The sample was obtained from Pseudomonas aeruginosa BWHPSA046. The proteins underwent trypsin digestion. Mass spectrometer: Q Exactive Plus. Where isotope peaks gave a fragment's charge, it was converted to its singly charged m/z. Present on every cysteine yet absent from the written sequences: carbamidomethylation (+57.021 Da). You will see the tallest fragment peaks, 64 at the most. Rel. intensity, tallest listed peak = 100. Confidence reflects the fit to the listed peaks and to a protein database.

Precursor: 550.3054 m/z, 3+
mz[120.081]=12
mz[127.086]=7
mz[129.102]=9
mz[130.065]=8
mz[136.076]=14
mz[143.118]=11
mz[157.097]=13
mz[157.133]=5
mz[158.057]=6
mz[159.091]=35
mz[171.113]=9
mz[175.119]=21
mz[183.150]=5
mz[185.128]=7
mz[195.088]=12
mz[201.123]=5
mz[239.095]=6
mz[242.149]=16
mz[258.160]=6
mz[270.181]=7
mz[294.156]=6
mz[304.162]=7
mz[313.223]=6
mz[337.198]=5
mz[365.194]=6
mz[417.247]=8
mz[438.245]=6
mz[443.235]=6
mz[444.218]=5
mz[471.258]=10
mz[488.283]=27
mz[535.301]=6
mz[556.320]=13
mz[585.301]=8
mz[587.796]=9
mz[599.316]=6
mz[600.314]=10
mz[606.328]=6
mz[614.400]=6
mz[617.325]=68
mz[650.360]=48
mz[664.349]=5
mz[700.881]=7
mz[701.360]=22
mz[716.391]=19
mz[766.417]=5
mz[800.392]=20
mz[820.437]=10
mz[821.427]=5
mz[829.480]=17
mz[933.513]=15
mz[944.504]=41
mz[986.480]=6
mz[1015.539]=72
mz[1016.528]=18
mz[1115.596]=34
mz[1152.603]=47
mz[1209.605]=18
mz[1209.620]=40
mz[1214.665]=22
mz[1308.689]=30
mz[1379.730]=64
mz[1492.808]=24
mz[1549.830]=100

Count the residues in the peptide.
Residue count: 16.

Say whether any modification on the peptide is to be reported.
Negative.

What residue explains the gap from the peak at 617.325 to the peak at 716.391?
For a gap of 99.066, the match is valine (V), with residue mass 99.068.

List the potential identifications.
VGLAVGHADLVEALER 99%

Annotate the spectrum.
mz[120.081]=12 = ?
mz[127.086]=7 = ?
mz[129.102]=9 = a2
mz[130.065]=8 = ?
mz[136.076]=14 = ?
mz[143.118]=11 = internal GL-CO
mz[157.097]=13 = b2
mz[157.133]=5 = internal LA-CO
mz[158.057]=6 = ?
mz[159.091]=35 = ?
mz[171.113]=9 = internal GL
mz[175.119]=21 = y1
mz[183.150]=5 = ?
mz[185.128]=7 = internal LA
mz[195.088]=12 = internal GH
mz[201.123]=5 = ?
mz[239.095]=6 = ?
mz[242.149]=16 = internal GLA
mz[258.160]=6 = ?
mz[270.181]=7 = b3
mz[294.156]=6 = internal VGH
mz[304.162]=7 = y2
mz[313.223]=6 = ?
mz[337.198]=5 = ?
mz[365.194]=6 = internal AVGH
mz[417.247]=8 = y3
mz[438.245]=6 = ?
mz[443.235]=6 = ?
mz[444.218]=5 = ?
mz[471.258]=10 = y4-NH3
mz[488.283]=27 = y4
mz[535.301]=6 = ?
mz[556.320]=13 = ?
mz[585.301]=8 = ?
mz[587.796]=9 = ?
mz[599.316]=6 = y5-H2O
mz[600.314]=10 = ?
mz[606.328]=6 = ?
mz[614.400]=6 = ?
mz[617.325]=68 = y5
mz[650.360]=48 = ?
mz[664.349]=5 = ?
mz[700.881]=7 = ?
mz[701.360]=22 = ?
mz[716.391]=19 = y6
mz[766.417]=5 = y15-H2O²⁺
mz[800.392]=20 = ?
mz[820.437]=10 = b9
mz[821.427]=5 = ?
mz[829.480]=17 = y7
mz[933.513]=15 = b10
mz[944.504]=41 = y8
mz[986.480]=6 = ?
mz[1015.539]=72 = y9
mz[1016.528]=18 = ?
mz[1115.596]=34 = ?
mz[1152.603]=47 = y10
mz[1209.605]=18 = ?
mz[1209.620]=40 = y11
mz[1214.665]=22 = b13-H2O
mz[1308.689]=30 = y12
mz[1379.730]=64 = y13
mz[1492.808]=24 = y14
mz[1549.830]=100 = y15

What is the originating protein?
Histidinol-phosphate aminotransferase 1 (hisC1, Q9HVX0), residues 219 to 234.

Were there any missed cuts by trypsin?
Zero.